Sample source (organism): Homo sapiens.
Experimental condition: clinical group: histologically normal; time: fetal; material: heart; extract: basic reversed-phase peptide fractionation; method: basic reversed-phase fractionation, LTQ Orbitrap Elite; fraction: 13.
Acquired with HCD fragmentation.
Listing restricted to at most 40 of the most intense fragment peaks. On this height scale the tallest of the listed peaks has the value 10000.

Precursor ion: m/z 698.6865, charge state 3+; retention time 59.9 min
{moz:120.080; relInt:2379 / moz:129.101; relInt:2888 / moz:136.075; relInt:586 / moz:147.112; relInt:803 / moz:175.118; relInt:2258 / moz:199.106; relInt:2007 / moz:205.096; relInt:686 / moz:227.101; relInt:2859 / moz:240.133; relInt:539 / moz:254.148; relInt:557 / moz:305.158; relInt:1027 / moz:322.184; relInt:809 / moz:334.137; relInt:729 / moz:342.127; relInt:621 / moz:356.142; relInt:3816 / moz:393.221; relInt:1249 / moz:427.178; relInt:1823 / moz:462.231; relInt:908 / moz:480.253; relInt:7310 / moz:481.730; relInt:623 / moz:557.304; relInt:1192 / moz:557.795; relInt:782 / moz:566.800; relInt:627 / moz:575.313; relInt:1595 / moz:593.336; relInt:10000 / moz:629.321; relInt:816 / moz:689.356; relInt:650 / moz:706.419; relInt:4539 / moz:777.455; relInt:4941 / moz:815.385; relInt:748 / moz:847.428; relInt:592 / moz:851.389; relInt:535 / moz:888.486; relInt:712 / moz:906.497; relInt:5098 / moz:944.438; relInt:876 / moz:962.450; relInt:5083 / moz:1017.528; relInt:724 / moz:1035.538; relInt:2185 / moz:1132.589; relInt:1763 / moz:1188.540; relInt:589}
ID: FGEKLNGTDPEEAILSAFR
Match probability: 99%
Molecular formula: C93H144N24O31
Precursor mass error: -2.5 ppm
Share of listed intensity explained: 90%
Bond coverage: 16 of 18
Source protein: Myosin regulatory light chain 2, atrial isoform (MYL7, Q01449)
Protein positions: 94-112
Order taken from the database: F1-G2, G7-T8
Explained peaks: 175.12 y1 +R; 322.18 y2 +F; 393.22 y3 +A; 480.25 y4 +S; 593.34 y5 +L; 706.42 y6 +I; 777.46 y7 +A; 906.50 y8 +E; 1035.54 y9 +E; 1132.59 y10 +P; 566.80 y10++; 205.10 b2 +FG; 334.14 b3 +E; 462.23 b4 +K; 575.31 b5 +L; 689.36 b6 +N; 847.43 b8 +GT; 962.45 b9 +D; 481.73 b9++; 1188.54 b11 +PE; 305.16 y2-NH3; 888.49 y8-H2O; 1017.53 y9-H2O; 557.80 y10-H2O++; 557.30 b5-H2O; 944.44 b9-H2O; 199.11 int(PE-CO); 227.10 int(PE); 342.13 int(DPE); 356.14 int(PEE); 427.18 int(PEEA); 120.08 immonium F